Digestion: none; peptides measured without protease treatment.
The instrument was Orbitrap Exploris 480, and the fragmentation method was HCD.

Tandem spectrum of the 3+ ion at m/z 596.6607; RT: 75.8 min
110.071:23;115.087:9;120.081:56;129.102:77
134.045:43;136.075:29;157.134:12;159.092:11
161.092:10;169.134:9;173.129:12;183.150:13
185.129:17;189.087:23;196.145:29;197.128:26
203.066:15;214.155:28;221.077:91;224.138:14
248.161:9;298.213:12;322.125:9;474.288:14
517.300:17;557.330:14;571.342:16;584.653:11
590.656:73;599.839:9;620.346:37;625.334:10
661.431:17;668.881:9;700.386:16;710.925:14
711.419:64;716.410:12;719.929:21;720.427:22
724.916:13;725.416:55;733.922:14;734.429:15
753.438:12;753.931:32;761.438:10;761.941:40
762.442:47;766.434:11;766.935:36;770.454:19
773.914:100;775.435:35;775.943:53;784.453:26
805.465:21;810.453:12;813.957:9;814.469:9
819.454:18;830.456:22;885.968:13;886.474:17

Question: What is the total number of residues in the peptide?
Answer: Number of residues: 15.

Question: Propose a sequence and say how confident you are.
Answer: QLFEELRRLAPITSD
Assignment confidence: confident

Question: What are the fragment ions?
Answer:
| m/z | ion |
|---|---|
| 120.081 | F immonium |
| 134.045 | y1+ |
| 157.134 | LA-CO internal |
| 161.092 | TS-CO internal |
| 185.129 | LA internal |
| 189.087 | TS internal |
| 203.066 | y2-H2O+ |
| 214.155 | a2+ |
| 221.077 | y2+ |
| 224.138 | b2-H2O+ |
| 322.125 | y3+ |
| 571.342 | y10++ |
| 590.656 | precursor-H2O+++ |
| 620.346 | b10-NH3++ |
| 668.881 | b11-NH3++ |
| 700.386 | y12++ |
| 724.916 | b12-H2O++ |
| 725.416 | b12-NH3++ |
| 733.922 | b12++ |
| 734.429 | b12++ iso1 |
| 773.914 | y13++ |
| 775.943 | b13-NH3++ |
| 784.453 | b13++ |
| 819.454 | b14-NH3++ |
| 830.456 | y14++ |

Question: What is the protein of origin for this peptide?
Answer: Pyruvate kinase PKM (PKM, P14618, Homo sapiens), residues 393 to 407.

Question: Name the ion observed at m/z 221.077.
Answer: The ion observed at m/z 221.077 is y2+. It represents the last 2 residues (SD), charge 1+.

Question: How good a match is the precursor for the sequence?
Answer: Expected m/z 596.6599; deviation +1.4 ppm.

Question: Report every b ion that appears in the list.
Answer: b12 and b13.